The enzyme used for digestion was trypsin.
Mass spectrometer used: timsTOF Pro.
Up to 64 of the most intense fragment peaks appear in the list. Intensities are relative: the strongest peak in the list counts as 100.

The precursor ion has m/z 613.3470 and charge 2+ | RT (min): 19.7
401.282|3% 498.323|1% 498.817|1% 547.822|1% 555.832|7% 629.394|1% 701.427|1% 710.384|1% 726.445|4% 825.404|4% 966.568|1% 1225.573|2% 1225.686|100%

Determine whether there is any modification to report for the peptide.
None to report.

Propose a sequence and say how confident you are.
DDRLPLDIIR
Match confidence: 99%

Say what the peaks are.
401.282 = y3; 498.323 = y8(2+); 555.832 = y9(2+); 629.394 = y5; 710.384 = b6; 726.445 = y6; 825.404 = b7; 1225.686 = parent

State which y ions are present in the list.
y3, y5, y6, y8 and y9.

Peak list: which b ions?
b6 and b7.

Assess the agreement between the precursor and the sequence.
The calculated m/z is 613.3486, so the error is -2.6 ppm.